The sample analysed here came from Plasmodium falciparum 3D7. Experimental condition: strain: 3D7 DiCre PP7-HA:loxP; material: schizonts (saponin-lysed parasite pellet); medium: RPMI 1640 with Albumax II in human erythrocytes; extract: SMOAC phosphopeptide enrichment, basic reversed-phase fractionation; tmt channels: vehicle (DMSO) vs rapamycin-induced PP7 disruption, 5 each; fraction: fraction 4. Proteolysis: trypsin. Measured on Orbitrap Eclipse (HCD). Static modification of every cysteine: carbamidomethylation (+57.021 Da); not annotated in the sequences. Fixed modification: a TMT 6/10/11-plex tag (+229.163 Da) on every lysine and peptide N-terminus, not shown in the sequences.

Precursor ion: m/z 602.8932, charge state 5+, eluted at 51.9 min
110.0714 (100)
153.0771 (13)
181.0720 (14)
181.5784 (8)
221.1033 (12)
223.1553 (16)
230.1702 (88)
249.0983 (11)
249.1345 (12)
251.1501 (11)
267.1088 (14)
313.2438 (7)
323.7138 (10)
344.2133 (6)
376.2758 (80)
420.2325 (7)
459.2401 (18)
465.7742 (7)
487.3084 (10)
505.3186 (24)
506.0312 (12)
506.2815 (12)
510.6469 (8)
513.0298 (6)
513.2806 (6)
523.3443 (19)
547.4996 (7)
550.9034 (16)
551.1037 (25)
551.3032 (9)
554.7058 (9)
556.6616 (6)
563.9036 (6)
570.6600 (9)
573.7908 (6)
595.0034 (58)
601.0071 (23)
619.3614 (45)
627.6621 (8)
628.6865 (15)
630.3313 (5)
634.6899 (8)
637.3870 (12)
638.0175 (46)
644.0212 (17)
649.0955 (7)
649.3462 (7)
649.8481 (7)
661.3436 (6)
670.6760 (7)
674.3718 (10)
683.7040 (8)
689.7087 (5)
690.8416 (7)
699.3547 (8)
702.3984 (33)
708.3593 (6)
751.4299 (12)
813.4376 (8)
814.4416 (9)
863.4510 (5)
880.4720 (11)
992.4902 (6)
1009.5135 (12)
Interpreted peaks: 376.2758 = y1 +K, 505.3186 = y2 +E, 619.3614 = y3 +N, 344.2133 = b1 +N, 459.2401 = b2 +D, 465.7742 = b4++ +NK, 510.6469 = b7+++ +LEK, 487.3084 = y2-H2O, 702.3984 = y4-CH4SO, 110.0714 = imm H, 230.1702 = intact tag
Proposed peptide: NDNKLEKS(+79.97)S(+79.97)DEHM(+15.99)NEK, 90%
Modified residues: phosphorylation on S8, phosphorylation on S9 and oxidation on M13
Calculated mass: 3009.4327 Da
Error: -1.0 ppm
Bond coverage: 7 of 15
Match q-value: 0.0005
Taxon: Plasmodium falciparum
Precursor neutral mass: 3009.430 Da
Order not shown by the fragments: N3-K4, L5-K7, S8-M13